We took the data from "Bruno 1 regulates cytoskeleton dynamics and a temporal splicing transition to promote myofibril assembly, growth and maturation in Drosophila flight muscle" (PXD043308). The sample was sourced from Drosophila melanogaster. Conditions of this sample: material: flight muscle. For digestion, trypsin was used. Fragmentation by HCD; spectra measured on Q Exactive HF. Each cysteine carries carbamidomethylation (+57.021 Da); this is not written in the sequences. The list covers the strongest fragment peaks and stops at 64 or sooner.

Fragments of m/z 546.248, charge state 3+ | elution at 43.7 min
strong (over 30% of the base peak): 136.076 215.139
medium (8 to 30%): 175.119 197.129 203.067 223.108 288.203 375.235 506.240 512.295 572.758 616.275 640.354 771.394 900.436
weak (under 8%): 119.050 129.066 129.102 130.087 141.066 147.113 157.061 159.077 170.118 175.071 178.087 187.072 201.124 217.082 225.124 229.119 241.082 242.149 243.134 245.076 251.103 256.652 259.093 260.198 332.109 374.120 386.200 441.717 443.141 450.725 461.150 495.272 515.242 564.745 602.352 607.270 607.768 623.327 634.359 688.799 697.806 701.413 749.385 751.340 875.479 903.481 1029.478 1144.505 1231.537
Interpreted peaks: y1 +R = 175.12, y2 +L = 288.20, y3 +S = 375.24, y4 +H = 512.30, y4++ = 256.65, y5 +Q = 640.35, y6 +M = 771.39, y6++ = 386.20, y7 +E = 900.44, y7++ = 450.73, y8 +E = 1029.48, y8++ = 515.24, y9 +D = 1144.51, y9++ = 572.76, y10 +S = 1231.54, y10++ = 616.28, y11++ +Y = 697.81, b2 +EL = 243.13, y4-NH3 = 495.27, y5-NH3 = 623.33, y7-H2O++ = 441.72, y8-H2O++ = 506.24, y10-H2O++ = 607.27, y11-H2O++ = 688.80, b2-H2O = 225.12, a2 = 215.14, int(SD-CO) = 175.07, int(SL) = 201.12, int(SD) = 203.07, int(DE-CO) = 217.08, int(YS-CO) = 223.11, int(EE-H2O) = 241.08, int(DE) = 245.08, int(YS) = 251.10, int(EE) = 259.09, int(SDE) = 332.11, int(DEE) = 374.12, int(SDEE) = 461.15, imm Y = 136.08, y10-H2O++ 13C = 607.77
Peptide matches:
1. ELYSDEEMQHSLR (confident)
Modifications: none; Formula: C68H105N19O26S; Calculated monoisotopic mass: 1635.7199 Da; Protein's organism: Drosophila melanogaster; Neutral mass: 1635.722 Da